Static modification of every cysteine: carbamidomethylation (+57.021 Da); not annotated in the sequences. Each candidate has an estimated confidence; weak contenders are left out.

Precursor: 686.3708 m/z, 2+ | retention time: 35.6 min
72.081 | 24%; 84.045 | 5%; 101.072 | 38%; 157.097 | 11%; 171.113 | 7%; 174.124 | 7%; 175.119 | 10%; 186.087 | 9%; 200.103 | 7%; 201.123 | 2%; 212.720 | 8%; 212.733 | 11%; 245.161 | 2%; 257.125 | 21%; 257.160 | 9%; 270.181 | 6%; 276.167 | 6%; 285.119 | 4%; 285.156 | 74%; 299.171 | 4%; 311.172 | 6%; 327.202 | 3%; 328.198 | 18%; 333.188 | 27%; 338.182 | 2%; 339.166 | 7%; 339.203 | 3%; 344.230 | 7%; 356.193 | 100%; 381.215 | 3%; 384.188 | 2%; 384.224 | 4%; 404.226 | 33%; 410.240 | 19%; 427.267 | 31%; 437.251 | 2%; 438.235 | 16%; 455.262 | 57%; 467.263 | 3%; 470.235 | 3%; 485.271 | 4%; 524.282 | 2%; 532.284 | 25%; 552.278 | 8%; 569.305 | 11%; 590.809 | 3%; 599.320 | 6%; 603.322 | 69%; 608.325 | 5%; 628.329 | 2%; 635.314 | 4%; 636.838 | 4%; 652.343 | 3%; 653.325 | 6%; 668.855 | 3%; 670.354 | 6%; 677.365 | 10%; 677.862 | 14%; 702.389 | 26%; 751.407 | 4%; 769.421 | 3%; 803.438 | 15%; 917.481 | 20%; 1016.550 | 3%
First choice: VGQAVNTVAQAGTR
Estimated confidence: almost certain, 99%
PTMs: none | Calculated mass: 1370.7266 Da | Precursor mass error: +0.3 ppm | Matched intensity: 88% | Protein: 26S proteasome regulatory subunit RPN1 (CNAG_07863, J9W0R4) | Position in protein: 941-954 | Taxon: Cryptococcus neoformans
Annotated peaks:
72.081 | 24% (V immonium); 84.045 | 5% (Q-NH3 immonium); 101.072 | 38% (Q immonium); 157.097 | 11% (b2); 171.113 | 7% (internal AV); 174.124 | 7% (n/a); 175.119 | 10% (y1); 186.087 | 9% (internal GQ); 200.103 | 7% (internal QA); 201.123 | 2% (internal TV); 212.720 | 8% (n/a); 212.733 | 11% (n/a); 245.161 | 2% (n/a); 257.125 | 21% (internal GQA); 257.160 | 9% (a3); 270.181 | 6% (n/a); 276.167 | 6% (y2); 285.119 | 4% (n/a); 285.156 | 74% (b3); 299.171 | 4% (internal QAV); 311.172 | 6% (n/a); 327.202 | 3% (n/a); 328.198 | 18% (a4); 333.188 | 27% (y3); 338.182 | 2% (b4-H2O); 339.166 | 7% (b4-NH3); 339.203 | 3% (n/a); 344.230 | 7% (n/a); 356.193 | 100% (b4); 381.215 | 3% (n/a); 384.188 | 2% (n/a); 384.224 | 4% (n/a); 404.226 | 33% (y4); 410.240 | 19% (n/a); 427.267 | 31% (a5); 437.251 | 2% (b5-H2O); 438.235 | 16% (b5-NH3); 455.262 | 57% (b5); 467.263 | 3% (n/a); 470.235 | 3% (n/a); 485.271 | 4% (n/a); 524.282 | 2% (n/a); 532.284 | 25% (y5); 552.278 | 8% (b6-NH3); 569.305 | 11% (b6); 590.809 | 3% (n/a); 599.320 | 6% (y12-H2O++); 603.322 | 69% (y6); 608.325 | 5% (y12++); 628.329 | 2% (y13-NH3++); 635.314 | 4% (n/a); 636.838 | 4% (y13++); 652.343 | 3% (b7-H2O); 653.325 | 6% (b7-NH3); 668.855 | 3% (n/a); 670.354 | 6% (b7); 677.365 | 10% (parent-H2O++); 677.862 | 14% (parent-NH3++); 702.389 | 26% (y7); 751.407 | 4% (b8-H2O); 769.421 | 3% (b8); 803.438 | 15% (y8); 917.481 | 20% (y9); 1016.550 | 3% (y10)

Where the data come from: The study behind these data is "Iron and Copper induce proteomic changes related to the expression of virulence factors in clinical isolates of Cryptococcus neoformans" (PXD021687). The biological material was derived from Cryptococcus neoformans VNI. Experimental condition: strain: clinical isolate 2807 (VNI); material: cytoplasmic protein extract of yeast cells; medium: minimal medium. The proteins underwent trypsin digestion. Spectrometer: Q Exactive HF.